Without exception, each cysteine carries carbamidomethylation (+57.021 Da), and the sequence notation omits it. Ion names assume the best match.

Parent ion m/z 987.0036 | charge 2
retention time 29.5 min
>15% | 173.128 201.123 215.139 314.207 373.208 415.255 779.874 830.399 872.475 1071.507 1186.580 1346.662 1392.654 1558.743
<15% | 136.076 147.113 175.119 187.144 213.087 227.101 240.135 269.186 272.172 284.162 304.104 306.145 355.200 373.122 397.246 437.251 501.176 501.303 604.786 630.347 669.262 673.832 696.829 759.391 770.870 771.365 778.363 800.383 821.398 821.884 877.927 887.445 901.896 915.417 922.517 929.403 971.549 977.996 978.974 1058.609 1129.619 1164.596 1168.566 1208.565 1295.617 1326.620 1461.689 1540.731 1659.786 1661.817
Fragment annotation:
* 147.113 = y1 +K
* 373.208 = y3 +PE
* 501.303 = y4 +K
* 630.347 = y5 +E
* 759.391 = y6 +E
* 872.475 = y7 +L
* 971.549 = y8 +V
* 1129.619 = y10 +AS
* 1346.662 = y12 +CG
* 673.832 = y12(2+)
* 1461.689 = y13 +D
* 1558.743 = y14 +P
* 779.874 = y14(2+)
* 1659.786 = y15 +T
* 830.399 = y15(2+)
* 201.123 = b2 +SL
* 314.207 = b3 +L
* 415.255 = b4 +T
* 915.417 = b9
* 355.200 = y3-H2O
* 1540.731 = y14-H2O
* 770.870 = y14-H2O(2+)
* 771.365 = y14-NH3(2+)
* 821.398 = y15-H2O(2+)
* 821.884 = y15-NH3(2+)
* 877.927 = y16-H2O(2+)
* 397.246 = b4-H2O
* 173.128 = a2
* 977.996 = p-H2O(2+)
* 187.144 = LT-CO internal
* 213.087 = PD internal
* 215.139 = LT internal
* 227.101 = PE internal
* 501.176 = PDCGA internal
Matches:
1. SLLTPDCGASVLEEKPEK (prob. 90%)
Calculated monoisotopic mass: 1971.9823 Da
Explained intensity: 70%
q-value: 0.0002
Source protein: AB hydrolase-1 domain-containing protein (pdam_00011202, A0A3M6TSH4)
Residues: 276-293
Residues the ladder does not order: S1-L2, C7-G8, P16-E17
Another precursor seems to contribute: ATCSYPSHGVDFTDYVR (2+), giving y1 175.119, y3 437.251, y9 1071.507, y10 1208.565, y12 1392.654

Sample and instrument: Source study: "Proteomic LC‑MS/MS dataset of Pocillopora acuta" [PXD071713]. This one is from Pocillopora acuta. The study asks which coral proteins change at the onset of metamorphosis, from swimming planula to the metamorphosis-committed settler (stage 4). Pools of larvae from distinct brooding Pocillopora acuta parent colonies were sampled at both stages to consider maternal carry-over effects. Experimental condition: material: whole larvae (pool of 10); time: planula larva. Protease: trypsin. Instrument = Q Exactive HF; fragmentation = HCD.